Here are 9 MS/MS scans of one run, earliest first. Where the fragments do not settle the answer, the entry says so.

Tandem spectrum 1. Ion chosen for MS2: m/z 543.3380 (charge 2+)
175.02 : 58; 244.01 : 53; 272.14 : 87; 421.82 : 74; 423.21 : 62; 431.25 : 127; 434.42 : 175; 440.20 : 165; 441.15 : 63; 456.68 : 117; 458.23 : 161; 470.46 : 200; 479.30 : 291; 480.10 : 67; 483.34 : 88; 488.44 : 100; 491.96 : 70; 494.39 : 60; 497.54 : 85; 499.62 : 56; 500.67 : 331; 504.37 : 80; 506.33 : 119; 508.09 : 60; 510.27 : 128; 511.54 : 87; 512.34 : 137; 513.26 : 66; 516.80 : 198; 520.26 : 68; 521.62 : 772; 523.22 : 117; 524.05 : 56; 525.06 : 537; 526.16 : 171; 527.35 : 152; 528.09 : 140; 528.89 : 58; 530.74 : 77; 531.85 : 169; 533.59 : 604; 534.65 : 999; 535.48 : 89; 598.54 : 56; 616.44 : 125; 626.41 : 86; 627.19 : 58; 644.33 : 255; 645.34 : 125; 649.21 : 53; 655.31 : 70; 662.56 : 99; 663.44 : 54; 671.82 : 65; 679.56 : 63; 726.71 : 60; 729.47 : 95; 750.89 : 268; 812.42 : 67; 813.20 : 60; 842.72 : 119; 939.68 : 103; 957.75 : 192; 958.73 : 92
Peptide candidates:
- KDLLK(cam)ANVK (leaning, 75%)
Identified fragments: 431.25 is y(4) | 616.44 is y(5) | 729.47 is y(6) | 842.72 is y(7) | 421.82 is y(7)++ | 957.75 is y(8) | 470.46 is b(4) | 726.71 is b(6) | 939.68 is b(8) | 598.54 is y(5)-H2O | 534.65 is precursor-H2O++ | 958.73 is y(8) M+1

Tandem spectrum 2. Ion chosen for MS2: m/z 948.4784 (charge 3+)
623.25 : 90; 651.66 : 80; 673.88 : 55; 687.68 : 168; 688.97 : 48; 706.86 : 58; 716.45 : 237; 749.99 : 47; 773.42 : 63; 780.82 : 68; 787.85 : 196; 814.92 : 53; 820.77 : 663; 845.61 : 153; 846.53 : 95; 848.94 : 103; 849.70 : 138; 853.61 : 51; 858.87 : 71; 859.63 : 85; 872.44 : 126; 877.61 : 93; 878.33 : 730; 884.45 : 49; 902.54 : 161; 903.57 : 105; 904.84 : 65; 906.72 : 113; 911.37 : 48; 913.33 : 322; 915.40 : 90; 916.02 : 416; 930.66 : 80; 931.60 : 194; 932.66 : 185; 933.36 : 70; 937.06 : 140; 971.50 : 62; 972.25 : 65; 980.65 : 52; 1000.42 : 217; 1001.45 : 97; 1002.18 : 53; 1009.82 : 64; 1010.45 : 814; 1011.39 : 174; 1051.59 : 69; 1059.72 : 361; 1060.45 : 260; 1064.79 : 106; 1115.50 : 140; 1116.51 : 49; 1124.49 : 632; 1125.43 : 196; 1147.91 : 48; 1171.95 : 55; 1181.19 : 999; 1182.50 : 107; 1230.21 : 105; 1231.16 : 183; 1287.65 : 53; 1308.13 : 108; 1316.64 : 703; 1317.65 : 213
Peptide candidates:
- VLGDVIEVH(cam)GKHEERQDEHGFISR (doubtful, 35%)
- VLGDVIEVHGKHEERQDE(cam)HGFISR (doubtful, 15%)
- VLGDVIEVHGKHEERQDEH(cam)GFISR (doubtful, 10%)
Identified fragments for the first candidate: 716.45 is y(6) | 845.61 is y(7) | 884.45 is y(14)++ | 913.33 is y(15)++ | 1010.45 is y(16)++ | 1059.72 is y(17)++ | 1124.49 is y(18)++ | 1230.21 is y(20)++ | 1287.65 is y(21)++ | 878.33 is b(15)++ | 1000.42 is b(17)++ | 1064.79 is b(18)++ | 820.77 is y(13)++ or y(20)+++ | 846.53 is y(7) M+1

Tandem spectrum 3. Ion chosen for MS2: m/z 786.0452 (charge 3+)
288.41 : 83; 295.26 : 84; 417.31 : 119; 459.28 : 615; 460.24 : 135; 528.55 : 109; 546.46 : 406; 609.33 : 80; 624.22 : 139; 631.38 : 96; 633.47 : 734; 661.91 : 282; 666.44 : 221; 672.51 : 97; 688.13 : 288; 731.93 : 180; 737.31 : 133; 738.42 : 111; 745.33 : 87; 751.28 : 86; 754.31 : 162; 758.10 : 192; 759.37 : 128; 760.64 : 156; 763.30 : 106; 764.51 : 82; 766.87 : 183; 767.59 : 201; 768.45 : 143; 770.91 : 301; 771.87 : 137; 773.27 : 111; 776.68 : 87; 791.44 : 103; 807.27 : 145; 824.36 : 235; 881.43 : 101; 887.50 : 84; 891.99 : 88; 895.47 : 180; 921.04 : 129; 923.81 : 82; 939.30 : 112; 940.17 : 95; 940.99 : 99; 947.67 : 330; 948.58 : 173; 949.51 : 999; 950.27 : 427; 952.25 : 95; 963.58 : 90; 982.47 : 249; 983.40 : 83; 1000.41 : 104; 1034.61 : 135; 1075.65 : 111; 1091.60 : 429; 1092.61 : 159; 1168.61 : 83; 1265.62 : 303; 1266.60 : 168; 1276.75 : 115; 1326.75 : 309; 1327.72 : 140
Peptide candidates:
- DIKH(cam)DPSLQPWSASYDPGSAK (doubtful, 25%)
- (cam)-DIKHDPSLQPWSASYDPGSAK (doubtful, 25%)
- DIKHD(cam)PSLQPWSASYDPGSAK (doubtful, 10%)
- D(cam)IKHDPSLQPWSASYDPGSAK (doubtful, 5%)
Identified fragments for the first candidate: 459.28 is y(5) | 737.31 is y(7) | 824.36 is y(8) | 895.47 is y(9) | 982.47 is y(10) | 1168.61 is y(11) | 1265.62 is y(12) | 633.47 is y(12)++ | 1000.41 is y(18)++ | 666.44 is b(5) | 963.58 is b(8) | 1091.60 is b(9) | 546.46 is b(9)++ | 688.13 is b(11)++ | 766.87 is b(13)++ | 891.99 is b(15)++ | 949.51 is b(16)++ | 758.10 is b(13)-H2O++ | 460.24 is y(5) M+1 | 983.40 is y(10) M+1 | 1092.61 is b(9) M+1 | 1266.60 is y(12) M+1

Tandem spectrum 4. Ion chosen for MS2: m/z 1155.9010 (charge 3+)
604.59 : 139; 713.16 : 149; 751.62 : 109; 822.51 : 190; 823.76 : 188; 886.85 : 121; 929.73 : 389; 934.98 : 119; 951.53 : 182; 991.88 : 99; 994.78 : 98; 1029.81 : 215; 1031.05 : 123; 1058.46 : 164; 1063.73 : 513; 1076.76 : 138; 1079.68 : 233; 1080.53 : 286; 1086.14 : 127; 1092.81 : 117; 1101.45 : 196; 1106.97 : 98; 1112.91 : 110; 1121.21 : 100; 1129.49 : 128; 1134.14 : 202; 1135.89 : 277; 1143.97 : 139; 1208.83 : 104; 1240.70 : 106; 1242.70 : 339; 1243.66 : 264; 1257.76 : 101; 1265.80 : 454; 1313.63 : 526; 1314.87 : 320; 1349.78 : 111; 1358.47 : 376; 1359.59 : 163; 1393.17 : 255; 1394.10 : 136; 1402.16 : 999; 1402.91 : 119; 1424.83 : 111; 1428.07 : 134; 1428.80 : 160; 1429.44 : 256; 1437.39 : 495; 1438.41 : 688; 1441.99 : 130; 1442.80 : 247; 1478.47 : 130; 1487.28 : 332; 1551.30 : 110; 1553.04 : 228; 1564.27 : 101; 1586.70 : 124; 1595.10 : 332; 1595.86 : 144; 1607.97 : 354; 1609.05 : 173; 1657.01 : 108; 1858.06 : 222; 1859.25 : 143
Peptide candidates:
- YLSEVASGENKQTTVSNSQQAYQEAFEISKK picked at isotope +1 (doubtful, 35%)
- YLSEVASGENKQTTVSN(deam)SQQAYQEAFEISKK (doubtful, 25%)
- YLSEVASGENKQTTVSNSQQ(deam)AYQEAFEISKK (doubtful, 10%)
- YLSEVASGENKQTTVSNSQ(deam)QAYQEAFEISKK (doubtful, 5%)
Identified fragments for the first candidate: 604.59 is y(5) | 751.62 is y(6) | 822.51 is y(7) | 951.53 is y(8) | 1079.68 is y(9) | 1242.70 is y(10) | 1313.63 is y(11) | 1441.99 is y(12) | 1657.01 is y(14) | 1858.06 is y(16) | 929.73 is y(16)++ | 1029.81 is y(18)++ | 1080.53 is y(19)++ | 1143.97 is y(20)++ | 1358.47 is y(24)++ | 1402.16 is y(25)++ | 934.98 is y(25)+++ | 1437.39 is y(26)++ | 991.88 is y(27)+++ | 1551.30 is y(28)++ | 1595.10 is y(29)++ | 1063.73 is y(29)+++ | 1607.97 is b(15) | 1076.76 is b(20)++ | 1257.76 is b(23)++ | 1424.83 is y(12)-NH3 | 1243.66 is y(10) M+1 | 1609.05 is b(15) M+1 | 1859.25 is y(16) M+1

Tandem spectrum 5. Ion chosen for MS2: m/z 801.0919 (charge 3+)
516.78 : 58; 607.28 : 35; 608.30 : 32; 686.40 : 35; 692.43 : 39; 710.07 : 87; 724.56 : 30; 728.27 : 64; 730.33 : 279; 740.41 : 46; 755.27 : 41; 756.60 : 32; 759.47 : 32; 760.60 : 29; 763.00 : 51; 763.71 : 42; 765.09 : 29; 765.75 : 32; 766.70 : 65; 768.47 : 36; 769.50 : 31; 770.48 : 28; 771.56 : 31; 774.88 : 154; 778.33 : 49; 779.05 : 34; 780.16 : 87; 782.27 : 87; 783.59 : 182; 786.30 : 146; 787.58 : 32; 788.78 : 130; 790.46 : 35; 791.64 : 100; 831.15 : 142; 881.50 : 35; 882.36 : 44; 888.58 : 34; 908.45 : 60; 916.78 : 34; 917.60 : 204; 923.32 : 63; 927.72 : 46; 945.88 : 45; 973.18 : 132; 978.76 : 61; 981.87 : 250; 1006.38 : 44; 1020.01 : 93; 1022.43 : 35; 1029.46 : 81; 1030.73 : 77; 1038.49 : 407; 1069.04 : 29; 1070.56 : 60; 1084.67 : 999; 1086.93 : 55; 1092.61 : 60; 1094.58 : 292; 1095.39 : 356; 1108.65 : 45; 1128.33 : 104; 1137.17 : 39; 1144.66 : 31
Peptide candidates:
- LVIIEGDLER(cit)TEERAELAESK (tentative, 40%)
Identified fragments: 774.88 is y(13)++ | 917.60 is y(16)++ | 981.87 is y(17)++ | 1038.49 is y(18)++ | 1095.39 is y(19)++ | 740.41 is b(7) | 1020.01 is b(18)++ | 1084.67 is b(19)++ | 1128.33 is b(20)++ | 973.18 is y(17)-H2O++ | 1029.46 is y(18)-H2O++ | 730.33 is y(7)-NH3 or y(19)+++

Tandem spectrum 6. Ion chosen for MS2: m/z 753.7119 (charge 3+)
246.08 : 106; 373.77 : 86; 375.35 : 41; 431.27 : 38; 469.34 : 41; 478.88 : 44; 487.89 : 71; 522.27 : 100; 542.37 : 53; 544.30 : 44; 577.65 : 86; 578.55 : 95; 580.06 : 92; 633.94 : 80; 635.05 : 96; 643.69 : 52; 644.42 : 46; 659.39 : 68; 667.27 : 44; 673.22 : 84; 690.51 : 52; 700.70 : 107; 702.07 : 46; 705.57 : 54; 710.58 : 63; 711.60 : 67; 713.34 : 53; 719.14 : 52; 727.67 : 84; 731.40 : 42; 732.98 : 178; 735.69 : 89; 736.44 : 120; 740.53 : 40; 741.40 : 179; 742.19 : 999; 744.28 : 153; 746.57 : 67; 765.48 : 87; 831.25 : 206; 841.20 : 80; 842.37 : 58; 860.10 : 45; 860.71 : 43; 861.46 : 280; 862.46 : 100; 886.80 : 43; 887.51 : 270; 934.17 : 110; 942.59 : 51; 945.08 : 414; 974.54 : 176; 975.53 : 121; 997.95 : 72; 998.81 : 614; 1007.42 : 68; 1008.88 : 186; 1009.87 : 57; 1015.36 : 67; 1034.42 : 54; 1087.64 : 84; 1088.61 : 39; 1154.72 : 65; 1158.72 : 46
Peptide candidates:
- QNKDLMELQ(deam)ALIDSHFEAR (fairly confident, 85%)
Elemental formula: C97H155N27O33S | Protein's organism: Mus musculus
Identified fragments: 246.08 is y(2) | 375.35 is y(3) | 522.27 is y(4) | 659.39 is y(5) | 746.57 is y(6) | 373.77 is y(6)++ | 861.46 is y(7) | 431.27 is y(7)++ | 974.54 is y(8) | 487.89 is y(8)++ | 1087.64 is y(9) | 544.30 is y(9)++ | 1158.72 is y(10) | 580.06 is y(10)++ | 644.42 is y(11)++ | 700.70 is y(12)++ | 765.48 is y(13)++ | 831.25 is y(14)++ | 887.51 is y(15)++ | 945.08 is y(16)++ | 1008.88 is y(17)++ | 673.22 is y(17)+++ | 1007.42 is b(17)++ | 713.34 is b(6)-NH3 | 934.17 is b(16)-H2O++ | 998.81 is b(17)-H2O++ | 862.46 is y(7) M+1 | 975.53 is y(8) M+1 | 1088.61 is y(9) M+1

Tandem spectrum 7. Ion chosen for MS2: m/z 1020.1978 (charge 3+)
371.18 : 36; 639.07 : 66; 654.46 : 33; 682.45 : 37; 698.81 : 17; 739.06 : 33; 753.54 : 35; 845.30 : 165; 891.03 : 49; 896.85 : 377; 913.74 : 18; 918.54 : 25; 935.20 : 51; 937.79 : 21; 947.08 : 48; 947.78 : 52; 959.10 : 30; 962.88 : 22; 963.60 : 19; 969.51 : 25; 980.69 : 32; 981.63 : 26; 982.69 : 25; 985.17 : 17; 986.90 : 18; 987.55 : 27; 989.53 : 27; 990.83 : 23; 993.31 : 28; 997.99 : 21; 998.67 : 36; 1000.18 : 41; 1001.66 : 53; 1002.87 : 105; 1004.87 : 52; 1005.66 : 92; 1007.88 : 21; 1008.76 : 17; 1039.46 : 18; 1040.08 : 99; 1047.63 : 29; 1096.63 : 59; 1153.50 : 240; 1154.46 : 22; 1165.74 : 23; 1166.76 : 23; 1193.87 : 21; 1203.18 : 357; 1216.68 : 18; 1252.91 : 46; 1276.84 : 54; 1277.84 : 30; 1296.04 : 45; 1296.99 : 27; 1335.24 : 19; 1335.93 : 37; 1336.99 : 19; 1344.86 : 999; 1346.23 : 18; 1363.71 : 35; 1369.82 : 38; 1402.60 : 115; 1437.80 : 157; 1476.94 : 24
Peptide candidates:
- LAADPSVVNLGQ(deam)GFPDISPPSYVKEELSK (fairly confident, 85%)
- LAADPSVVN(deam)LGQGFPDISPPSYVKEELSK (doubtful, 5%)
Elemental formula: C138H216N32O46 | Protein's organism: Mus musculus
Identified fragments for the first candidate: 1276.84 is y(11) | 1363.71 is y(12) | 682.45 is y(12)++ | 1476.94 is y(13) | 739.06 is y(13)++ | 845.30 is y(15)++ | 918.54 is y(16)++ | 947.08 is y(17)++ | 1040.08 is y(19)++ | 1096.63 is y(20)++ | 1153.50 is y(21)++ | 1203.18 is y(22)++ | 1252.91 is y(23)++ | 1344.86 is y(25)++ | 896.85 is y(25)+++ | 1402.60 is y(26)++ | 1437.80 is y(27)++ | 371.18 is b(4) | 654.46 is b(7) | 753.54 is b(8) | 1166.76 is b(12) | 1002.87 is y(18)-H2O++ or y(18)-NH3++ | 1277.84 is y(11) M+1

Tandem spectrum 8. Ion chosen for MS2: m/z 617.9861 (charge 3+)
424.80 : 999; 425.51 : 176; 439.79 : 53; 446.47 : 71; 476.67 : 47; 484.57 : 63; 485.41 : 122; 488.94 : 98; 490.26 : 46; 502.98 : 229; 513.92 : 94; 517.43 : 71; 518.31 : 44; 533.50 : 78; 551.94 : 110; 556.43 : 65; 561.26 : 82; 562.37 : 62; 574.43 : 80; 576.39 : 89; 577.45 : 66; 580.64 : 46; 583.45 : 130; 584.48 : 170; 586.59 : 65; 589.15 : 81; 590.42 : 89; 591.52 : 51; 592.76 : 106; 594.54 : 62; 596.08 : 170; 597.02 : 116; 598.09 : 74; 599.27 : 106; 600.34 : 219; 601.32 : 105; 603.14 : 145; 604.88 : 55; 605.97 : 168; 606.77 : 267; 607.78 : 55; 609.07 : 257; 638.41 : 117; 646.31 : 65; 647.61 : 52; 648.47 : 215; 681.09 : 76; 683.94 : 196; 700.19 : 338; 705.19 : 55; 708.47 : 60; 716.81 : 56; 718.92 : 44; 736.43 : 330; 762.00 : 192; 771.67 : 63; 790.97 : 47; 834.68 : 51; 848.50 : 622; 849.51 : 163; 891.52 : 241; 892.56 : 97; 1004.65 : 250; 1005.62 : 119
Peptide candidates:
- (carb)-TWKFVEGLPINDFSR (doubtful, 20%)
- TWK(carb)FVEGLPINDFSR (doubtful, 15%)
Identified fragments for the first candidate: 638.41 is y(5) | 848.50 is y(7) | 424.80 is y(7)++ | 574.43 is y(10)++ | 891.52 is b(7) | 446.47 is b(7)++ | 1004.65 is b(8) | 502.98 is b(8)++ | 849.51 is y(7) M+1 | 892.56 is b(7) M+1 | 1005.62 is b(8) M+1

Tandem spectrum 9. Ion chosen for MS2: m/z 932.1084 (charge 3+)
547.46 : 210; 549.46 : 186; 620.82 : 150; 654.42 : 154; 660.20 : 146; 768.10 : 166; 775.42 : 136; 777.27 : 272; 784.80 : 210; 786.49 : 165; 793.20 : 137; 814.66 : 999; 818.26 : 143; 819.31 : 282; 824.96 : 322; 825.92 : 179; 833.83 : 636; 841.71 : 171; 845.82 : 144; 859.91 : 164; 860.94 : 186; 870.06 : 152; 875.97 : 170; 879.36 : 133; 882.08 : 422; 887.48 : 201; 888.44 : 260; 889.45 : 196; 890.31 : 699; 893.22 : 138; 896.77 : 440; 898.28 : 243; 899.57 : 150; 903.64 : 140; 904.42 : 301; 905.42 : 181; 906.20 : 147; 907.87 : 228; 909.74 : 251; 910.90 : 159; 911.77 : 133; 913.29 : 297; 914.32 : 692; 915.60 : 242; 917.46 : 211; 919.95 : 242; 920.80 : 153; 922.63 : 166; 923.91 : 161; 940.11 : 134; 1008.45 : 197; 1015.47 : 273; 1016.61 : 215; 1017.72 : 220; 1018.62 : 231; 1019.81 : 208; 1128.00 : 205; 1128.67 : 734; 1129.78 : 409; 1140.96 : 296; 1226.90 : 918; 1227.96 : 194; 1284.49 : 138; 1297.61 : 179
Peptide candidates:
- GGNIGDGGGAADRVIN(deam)QILTEMDGM(ox)STK (doubtful, 35%)
- GGNIGDGGGAADRVINQ(deam)ILTEMDGM(ox)STK (doubtful, 20%)
- GGNIGDGGGAADRVIN(deam)QILTEM(ox)DGMSTK (doubtful, 15%)
- GGNIGDGGGAADRVINQILTEMDGM(ox)STK picked at isotope +1 (doubtful, 5%)
Identified fragments for the first candidate: 654.42 is y(6) | 914.32 is y(8) | 1015.47 is y(9) | 1226.90 is y(24)++ | 833.83 is b(18)++ | 890.31 is b(19)++ | 824.96 is b(18)-H2O++ | 1128.67 is y(10) or b(23)++ | 1016.61 is y(9) M+1

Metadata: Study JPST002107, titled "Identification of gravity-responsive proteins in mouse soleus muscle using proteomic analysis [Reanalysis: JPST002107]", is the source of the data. Organism of origin: Mus musculus. Digestion of the proteins employed trypsin. The spectra come from LTQ Orbitrap Elite, and fragmentation was by CID. Fragment m/z values are accurate only to about 0.5.